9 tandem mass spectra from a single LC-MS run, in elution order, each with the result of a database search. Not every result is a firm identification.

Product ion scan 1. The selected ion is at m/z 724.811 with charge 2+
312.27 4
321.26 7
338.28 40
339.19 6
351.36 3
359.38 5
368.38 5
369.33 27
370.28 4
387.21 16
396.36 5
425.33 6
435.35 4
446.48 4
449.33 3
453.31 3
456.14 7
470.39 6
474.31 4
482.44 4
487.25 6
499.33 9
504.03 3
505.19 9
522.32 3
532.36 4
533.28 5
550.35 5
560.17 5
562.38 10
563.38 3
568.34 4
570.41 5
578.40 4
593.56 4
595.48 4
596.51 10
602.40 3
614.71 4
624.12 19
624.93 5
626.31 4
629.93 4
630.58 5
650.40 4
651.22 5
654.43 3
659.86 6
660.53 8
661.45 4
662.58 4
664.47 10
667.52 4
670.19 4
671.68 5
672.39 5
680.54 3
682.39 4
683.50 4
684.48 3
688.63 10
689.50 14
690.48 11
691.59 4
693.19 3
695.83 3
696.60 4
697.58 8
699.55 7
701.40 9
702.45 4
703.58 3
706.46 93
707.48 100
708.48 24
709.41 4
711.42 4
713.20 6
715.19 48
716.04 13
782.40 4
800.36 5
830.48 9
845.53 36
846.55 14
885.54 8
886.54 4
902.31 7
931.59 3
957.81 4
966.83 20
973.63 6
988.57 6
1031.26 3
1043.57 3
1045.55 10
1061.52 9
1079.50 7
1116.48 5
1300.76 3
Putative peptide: EDSAGGTEAC[Carbamidomethyl]TPPR at M+1
Estimated confidence: 99%
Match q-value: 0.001
Matched peaks: [(715.19, "parent-H2O++"), (369.33, "y3"), (1045.55, "y10"), (1061.52, "b11-H2O"), (830.48, "y7"), (499.33, "b6-H2O"), (701.40, "y6"), (1079.50, "b11"), (470.39, "y4"), (988.57, "y9"), (800.36, "b9-H2O"), (1116.48, "y11"), (702.45, "y6 13C"), (370.28, "y3 13C"), (931.59, "y8"), (453.31, "y4-NH3")]

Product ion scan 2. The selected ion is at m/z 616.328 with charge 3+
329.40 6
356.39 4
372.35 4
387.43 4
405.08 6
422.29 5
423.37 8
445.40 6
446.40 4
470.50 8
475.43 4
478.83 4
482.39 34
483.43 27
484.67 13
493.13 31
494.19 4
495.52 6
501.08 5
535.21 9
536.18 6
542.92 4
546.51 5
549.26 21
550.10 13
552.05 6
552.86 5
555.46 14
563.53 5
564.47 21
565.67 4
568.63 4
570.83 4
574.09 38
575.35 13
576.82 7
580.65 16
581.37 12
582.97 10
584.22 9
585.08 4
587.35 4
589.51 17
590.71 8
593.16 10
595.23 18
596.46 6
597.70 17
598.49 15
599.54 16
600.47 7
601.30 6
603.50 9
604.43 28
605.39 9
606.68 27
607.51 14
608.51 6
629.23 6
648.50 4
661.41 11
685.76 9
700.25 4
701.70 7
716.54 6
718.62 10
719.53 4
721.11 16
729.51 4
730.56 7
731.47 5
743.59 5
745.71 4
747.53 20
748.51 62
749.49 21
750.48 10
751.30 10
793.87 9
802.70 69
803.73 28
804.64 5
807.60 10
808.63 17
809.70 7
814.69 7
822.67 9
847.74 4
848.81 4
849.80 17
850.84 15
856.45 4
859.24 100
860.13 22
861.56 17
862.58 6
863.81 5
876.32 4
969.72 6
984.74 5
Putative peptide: KLYALEEHLSSEVQAK at M+2
Estimated confidence: 85%
Alternative assignments: KLYALEEHLSSEVQ[Deamidated]AK at M+1 (prob. 10%)
The 1 Da shift has two readings: isotope or deamidation.
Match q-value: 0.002
Matched peaks (best match): [(859.24, "y15++"), (802.70, "y14++"), (748.51, "y7"), (574.09, "y5"), (493.13, "b8++"), (564.47, "y10++"), (749.49, "y7 13C"), (589.51, "b5"), (861.56, "y8"), (721.11, "y13++"), (661.41, "y6"), (718.62, "b6"), (593.16, "b10++"), (685.76, "y12++"), (862.58, "y8 13C"), (445.40, "y4"), (984.74, "b8"), (719.53, "b6 13C")]

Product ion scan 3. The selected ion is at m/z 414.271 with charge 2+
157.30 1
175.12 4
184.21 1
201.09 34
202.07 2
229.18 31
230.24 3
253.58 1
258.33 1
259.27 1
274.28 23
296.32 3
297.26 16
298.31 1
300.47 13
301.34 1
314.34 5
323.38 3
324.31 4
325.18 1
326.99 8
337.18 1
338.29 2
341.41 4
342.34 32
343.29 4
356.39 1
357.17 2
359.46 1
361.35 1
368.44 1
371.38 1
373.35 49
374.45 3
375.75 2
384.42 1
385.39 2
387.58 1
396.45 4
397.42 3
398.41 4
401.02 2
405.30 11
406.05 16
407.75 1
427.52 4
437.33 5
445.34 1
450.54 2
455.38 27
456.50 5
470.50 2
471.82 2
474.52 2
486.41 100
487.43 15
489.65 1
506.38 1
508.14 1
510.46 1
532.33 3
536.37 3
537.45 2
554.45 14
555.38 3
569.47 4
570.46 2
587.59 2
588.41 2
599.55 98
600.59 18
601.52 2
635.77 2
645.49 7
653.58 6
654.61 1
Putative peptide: N[Deamidated]LILVVR
Estimated confidence: 95%
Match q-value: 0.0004
Matched peaks: [(486.41, "y4"), (599.55, "y5"), (373.35, "y3"), (201.09, "a2"), (342.34, "b3"), (229.18, "b2"), (455.38, "b4"), (274.28, "y2"), (600.59, "y5 13C"), (487.43, "y4 13C"), (554.45, "b5"), (300.47, "y5++"), (405.30, "parent-H2O++"), (653.58, "b6"), (437.33, "b4-H2O"), (456.50, "b4 13C"), (314.34, "a3"), (175.12, "y1"), (324.31, "b3-H2O"), (374.45, "y3 13C"), (555.38, "b5 13C"), (536.37, "b5-H2O"), (654.61, "b6 13C")]

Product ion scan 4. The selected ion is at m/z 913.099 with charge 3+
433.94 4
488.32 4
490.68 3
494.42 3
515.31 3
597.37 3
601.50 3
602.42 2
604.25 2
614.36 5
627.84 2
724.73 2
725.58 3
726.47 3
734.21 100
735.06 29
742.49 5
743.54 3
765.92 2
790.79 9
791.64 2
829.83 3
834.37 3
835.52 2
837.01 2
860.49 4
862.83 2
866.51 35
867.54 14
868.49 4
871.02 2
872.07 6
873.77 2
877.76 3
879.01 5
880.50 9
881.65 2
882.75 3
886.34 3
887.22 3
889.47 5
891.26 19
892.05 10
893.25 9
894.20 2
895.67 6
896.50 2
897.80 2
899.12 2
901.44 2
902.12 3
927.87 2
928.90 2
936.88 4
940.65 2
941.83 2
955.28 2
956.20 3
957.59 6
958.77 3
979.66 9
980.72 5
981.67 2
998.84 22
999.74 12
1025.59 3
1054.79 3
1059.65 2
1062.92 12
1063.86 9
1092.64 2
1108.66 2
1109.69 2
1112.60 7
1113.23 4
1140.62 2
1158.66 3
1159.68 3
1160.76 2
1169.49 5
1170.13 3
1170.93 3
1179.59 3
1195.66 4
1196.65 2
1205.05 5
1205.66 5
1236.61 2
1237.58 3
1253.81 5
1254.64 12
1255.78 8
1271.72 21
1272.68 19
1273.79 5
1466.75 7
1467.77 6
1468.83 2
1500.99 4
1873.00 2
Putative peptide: SEIANVQSGANSLPC[Propionamide]SELPC[Carbamidomethyl]DLSFK
Estimated confidence: 70%
Matched peaks: [(734.21, "y12++"), (866.51, "y7"), (998.84, "y18++"), (1271.72, "b13"), (891.26, "y15++"), (1272.68, "b13 13C"), (867.54, "y7 13C"), (1062.92, "y19++"), (1254.64, "b13-NH3"), (979.66, "y8"), (790.79, "y13++"), (1255.78, "b13-NH3 13C"), (1466.75, "y12"), (957.59, "b10"), (1467.77, "y12 13C"), (614.36, "b6"), (742.49, "b7"), (980.72, "y8 13C"), (1195.66, "y10"), (433.94, "y7++"), (597.37, "b6-NH3"), (515.31, "b5"), (743.54, "b7 13C"), (958.77, "b10 13C"), (1170.13, "b22-H2O++"), (494.42, "y4"), (1158.66, "b12"), (955.28, "y17++"), (1140.62, "b12-H2O"), (1108.66, "y9"), (1196.65, "y10 13C")]

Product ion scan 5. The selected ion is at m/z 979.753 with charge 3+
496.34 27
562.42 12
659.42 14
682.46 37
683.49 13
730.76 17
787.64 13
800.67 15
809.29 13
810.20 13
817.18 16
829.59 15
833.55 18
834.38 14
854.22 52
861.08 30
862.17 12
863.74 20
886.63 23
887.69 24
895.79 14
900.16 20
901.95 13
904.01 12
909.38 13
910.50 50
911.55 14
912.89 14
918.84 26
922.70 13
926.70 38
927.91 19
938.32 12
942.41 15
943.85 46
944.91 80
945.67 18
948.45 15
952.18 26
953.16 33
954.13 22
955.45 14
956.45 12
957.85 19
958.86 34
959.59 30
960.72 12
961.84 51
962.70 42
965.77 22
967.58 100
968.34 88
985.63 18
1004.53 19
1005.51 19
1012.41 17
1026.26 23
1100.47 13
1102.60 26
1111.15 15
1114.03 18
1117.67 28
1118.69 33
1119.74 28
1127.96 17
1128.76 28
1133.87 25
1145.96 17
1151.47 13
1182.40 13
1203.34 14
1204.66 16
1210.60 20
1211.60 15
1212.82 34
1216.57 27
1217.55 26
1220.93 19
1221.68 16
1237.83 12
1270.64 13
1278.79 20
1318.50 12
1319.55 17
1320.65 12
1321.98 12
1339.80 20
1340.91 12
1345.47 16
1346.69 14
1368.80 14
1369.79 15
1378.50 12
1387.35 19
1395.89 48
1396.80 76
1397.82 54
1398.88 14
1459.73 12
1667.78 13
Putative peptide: KADM[Oxidation]ANEDLLSDGTNENESGFWDSFK at M+1
Estimated confidence: 55%
Alternative assignments: KADM[Oxidation]ANEDLLSDGTNEN[Deamidated]ESGFWDSFK (prob. 15%); KADM[Oxidation]ANEDLLSDGTN[Deamidated]ENESGFWDSFK (prob. 10%); KADM[Oxidation]AN[Deamidated]EDLLSDGTNENESGFWDSFK (prob. 5%)
Matched peaks (best match): [(910.50, "y16++"), (1395.89, "b25++"), (682.46, "y5"), (861.08, "b16++"), (1117.67, "b10"), (496.34, "y4"), (1216.57, "y10"), (1102.60, "y9"), (1217.55, "y10 13C"), (1026.26, "b19++"), (886.63, "y7"), (1278.79, "b23++"), (1004.53, "b9"), (1204.66, "b11"), (829.59, "y6"), (683.49, "y5 13C"), (787.64, "b15-H2O++"), (1459.73, "y12")]

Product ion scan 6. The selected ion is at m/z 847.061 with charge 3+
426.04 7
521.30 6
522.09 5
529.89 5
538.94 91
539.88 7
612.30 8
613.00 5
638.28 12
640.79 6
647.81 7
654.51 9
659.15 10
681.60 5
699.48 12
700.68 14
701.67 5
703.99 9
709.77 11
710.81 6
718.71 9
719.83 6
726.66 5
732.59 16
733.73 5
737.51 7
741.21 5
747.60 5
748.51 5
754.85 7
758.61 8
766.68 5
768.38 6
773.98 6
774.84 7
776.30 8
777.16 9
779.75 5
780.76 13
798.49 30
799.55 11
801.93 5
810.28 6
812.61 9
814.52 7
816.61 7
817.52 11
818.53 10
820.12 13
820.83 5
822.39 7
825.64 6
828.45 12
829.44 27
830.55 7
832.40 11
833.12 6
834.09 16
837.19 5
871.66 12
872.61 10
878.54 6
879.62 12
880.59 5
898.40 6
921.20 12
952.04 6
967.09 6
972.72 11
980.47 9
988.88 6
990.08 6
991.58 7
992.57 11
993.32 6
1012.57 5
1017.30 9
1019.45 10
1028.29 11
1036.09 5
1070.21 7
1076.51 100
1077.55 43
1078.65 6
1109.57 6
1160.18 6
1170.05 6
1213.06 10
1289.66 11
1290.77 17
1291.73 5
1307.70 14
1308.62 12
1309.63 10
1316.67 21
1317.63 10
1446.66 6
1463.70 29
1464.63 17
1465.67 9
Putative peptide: LGQSVTLVC[Carbamidomethyl]DADGFPEPTMSWTK
Estimated confidence: 99%
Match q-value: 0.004
Matched peaks: [(1076.51, "y9"), (538.94, "y9++"), (798.49, "b8"), (1463.70, "b14"), (1316.67, "b13"), (1464.63, "b14 13C"), (732.59, "b14++"), (780.76, "b15++"), (871.66, "y15++"), (699.48, "b7"), (921.20, "y16++"), (1028.29, "y18++"), (832.40, "y7-H2O"), (799.55, "b8 13C"), (1317.63, "b13 13C"), (659.15, "b13++"), (612.30, "y10++"), (1446.66, "b14-NH3"), (640.79, "y11++"), (521.30, "y4")]

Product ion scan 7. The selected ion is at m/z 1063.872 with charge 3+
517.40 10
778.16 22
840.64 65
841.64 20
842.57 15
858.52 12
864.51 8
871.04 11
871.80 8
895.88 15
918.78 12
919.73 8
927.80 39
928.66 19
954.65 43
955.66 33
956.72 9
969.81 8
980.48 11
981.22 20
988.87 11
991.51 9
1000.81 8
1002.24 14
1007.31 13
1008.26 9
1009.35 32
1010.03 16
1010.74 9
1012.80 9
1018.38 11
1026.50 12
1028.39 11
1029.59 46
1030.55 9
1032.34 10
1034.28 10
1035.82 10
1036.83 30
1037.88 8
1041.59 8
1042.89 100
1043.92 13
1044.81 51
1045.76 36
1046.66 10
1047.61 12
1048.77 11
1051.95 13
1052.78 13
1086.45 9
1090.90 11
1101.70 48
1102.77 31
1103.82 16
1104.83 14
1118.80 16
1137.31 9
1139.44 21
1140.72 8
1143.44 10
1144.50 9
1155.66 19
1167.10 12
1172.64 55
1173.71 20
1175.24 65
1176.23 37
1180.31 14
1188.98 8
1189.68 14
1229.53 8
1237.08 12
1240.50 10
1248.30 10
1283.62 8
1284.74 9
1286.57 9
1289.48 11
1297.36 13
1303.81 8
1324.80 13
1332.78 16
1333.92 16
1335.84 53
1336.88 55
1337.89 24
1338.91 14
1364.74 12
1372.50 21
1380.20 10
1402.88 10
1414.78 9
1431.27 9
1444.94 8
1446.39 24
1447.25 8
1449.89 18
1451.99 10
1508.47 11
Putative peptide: GILLQAN[Deamidated]SDKDM[Oxidation]HDWLYAFNPLLAGTIR
Estimated confidence: 40%
Alternative assignments: GILLQ[Deamidated]ANSDKDM[Oxidation]HDWLYAFNPLLAGTIR (prob. 35%)
Too few site-determining ions to place the modification firmly.
Matched peaks (best match): [(840.64, "y8"), (1172.64, "y11"), (1335.84, "y12"), (1101.70, "y10"), (954.65, "y9"), (927.80, "b16++"), (955.66, "y9 13C"), (1009.35, "b17++"), (1102.77, "y10 13C"), (1139.44, "y19++"), (841.64, "y8 13C"), (1173.71, "y11 13C"), (1118.80, "b19++"), (1508.47, "b27++"), (1451.99, "b26++"), (517.40, "y5"), (1041.59, "b10")]

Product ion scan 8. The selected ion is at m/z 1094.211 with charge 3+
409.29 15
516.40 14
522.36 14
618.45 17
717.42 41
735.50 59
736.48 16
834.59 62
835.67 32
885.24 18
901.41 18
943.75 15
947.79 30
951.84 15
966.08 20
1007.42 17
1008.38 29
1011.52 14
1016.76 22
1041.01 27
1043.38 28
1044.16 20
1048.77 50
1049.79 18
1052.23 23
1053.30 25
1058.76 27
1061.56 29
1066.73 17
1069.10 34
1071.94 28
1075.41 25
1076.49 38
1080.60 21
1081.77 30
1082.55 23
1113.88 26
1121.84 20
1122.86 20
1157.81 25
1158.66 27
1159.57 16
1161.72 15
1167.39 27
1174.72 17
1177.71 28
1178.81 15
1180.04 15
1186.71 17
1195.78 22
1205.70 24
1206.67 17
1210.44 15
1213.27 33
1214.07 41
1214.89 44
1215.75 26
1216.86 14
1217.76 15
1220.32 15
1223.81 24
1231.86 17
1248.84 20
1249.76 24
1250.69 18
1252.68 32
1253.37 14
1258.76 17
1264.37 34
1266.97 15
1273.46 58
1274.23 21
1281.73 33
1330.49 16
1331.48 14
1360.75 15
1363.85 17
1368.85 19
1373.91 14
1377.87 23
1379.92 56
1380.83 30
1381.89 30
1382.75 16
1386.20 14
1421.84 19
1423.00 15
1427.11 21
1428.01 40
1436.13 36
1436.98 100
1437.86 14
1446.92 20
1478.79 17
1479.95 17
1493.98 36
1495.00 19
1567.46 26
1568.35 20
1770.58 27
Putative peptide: IALLTHC[Carbamidomethyl]QALTQAC[Carbamidomethyl]GYTEAETIVNVLDFK at M+1
Estimated confidence: 30%
Alternative assignments: IALLTHC[Carbamidomethyl]QALTQ[Deamidated]AC[Carbamidomethyl]GYTEAETIVNVLDFK (prob. 20%)
Matched peaks (best match): [(834.59, "y7"), (735.50, "y6"), (1273.46, "b23++"), (1379.92, "b25++"), (1048.77, "y9"), (1214.89, "b22-H2O++"), (1436.13, "b26++"), (1493.98, "b27++"), (1264.37, "b23-H2O++"), (835.67, "y7 13C"), (947.79, "y8"), (1177.71, "y10"), (1167.39, "b21++"), (1567.46, "b28++"), (1223.81, "b22++"), (1205.70, "b11-NH3"), (1052.23, "b19++"), (1377.87, "y12"), (1016.76, "b18++"), (1121.84, "b10"), (1248.84, "y11"), (1421.84, "b13"), (901.41, "b16++"), (1049.79, "y9 13C"), (1206.67, "b11-NH3 13C"), (1479.95, "y13 13C"), (1478.79, "y13"), (1330.49, "b24++"), (736.48, "y6 13C"), (1423.00, "b13 13C"), (409.29, "y3"), (1178.81, "y10 13C"), (1360.75, "y12-NH3"), (522.36, "y4")]

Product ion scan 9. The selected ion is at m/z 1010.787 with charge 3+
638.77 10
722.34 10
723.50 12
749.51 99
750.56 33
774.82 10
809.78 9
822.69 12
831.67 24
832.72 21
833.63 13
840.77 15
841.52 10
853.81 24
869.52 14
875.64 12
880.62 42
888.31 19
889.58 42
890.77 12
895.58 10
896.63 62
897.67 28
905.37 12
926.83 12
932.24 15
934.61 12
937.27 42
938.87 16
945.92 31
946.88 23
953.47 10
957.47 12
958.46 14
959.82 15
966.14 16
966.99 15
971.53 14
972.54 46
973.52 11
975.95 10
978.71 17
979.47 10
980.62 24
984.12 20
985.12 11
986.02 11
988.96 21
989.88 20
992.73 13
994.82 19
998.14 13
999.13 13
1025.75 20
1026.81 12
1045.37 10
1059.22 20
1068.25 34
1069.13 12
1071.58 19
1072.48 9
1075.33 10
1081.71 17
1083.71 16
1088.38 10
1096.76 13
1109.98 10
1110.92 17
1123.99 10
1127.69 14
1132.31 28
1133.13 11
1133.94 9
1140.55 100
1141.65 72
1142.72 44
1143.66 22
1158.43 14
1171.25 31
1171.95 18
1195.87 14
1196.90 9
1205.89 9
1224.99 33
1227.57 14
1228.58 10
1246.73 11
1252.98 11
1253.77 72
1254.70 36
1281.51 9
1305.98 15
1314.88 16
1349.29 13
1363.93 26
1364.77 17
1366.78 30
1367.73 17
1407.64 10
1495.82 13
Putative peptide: M[Oxidation]KESETFSDSS[Phospho]PIEIIDEFPTFVSAK
Estimated confidence: 90%
Alternative assignments: M[Oxidation]KESETFSDS[Phospho]SPIEIIDEFPTFVSAK (prob. 5%)
Too few site-determining ions to place the modification firmly.
Matched peaks (best match): [(1140.55, "y10"), (749.51, "y7"), (1253.77, "y11"), (896.63, "y8"), (889.58, "b15++"), (937.27, "y16++"), (880.62, "b15-H2O++"), (1254.70, "y11 13C"), (1068.25, "b18++"), (750.56, "y7 13C"), (945.92, "b16++"), (1366.78, "y12"), (897.67, "y8 13C"), (1363.93, "b23++"), (853.81, "y15++"), (980.62, "y17++"), (1025.75, "y9"), (1071.58, "b9"), (1081.71, "y19++"), (1367.73, "y12 13C"), (1227.57, "b11-H3PO4"), (869.52, "b7"), (1158.43, "b10"), (1495.82, "y13"), (1026.81, "y9 13C"), (722.34, "b6"), (1228.58, "b11-H3PO4 13C"), (1072.48, "b9 13C"), (1205.89, "y21++")]

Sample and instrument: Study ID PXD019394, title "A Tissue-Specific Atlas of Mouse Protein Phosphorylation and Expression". Biological source: Mus musculus. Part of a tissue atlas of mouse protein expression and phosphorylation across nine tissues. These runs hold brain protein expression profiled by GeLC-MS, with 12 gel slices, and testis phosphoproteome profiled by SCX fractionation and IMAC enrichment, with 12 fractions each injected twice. Sample conditions: run type: fraction series; material: brain; extract: whole proteome, in-gel tryptic digest; fraction: 3. enzyme=trypsin. Instrument = LTQ Orbitrap; fragmentation = CID. The fragment scans are low resolution (about ±0.5 m/z).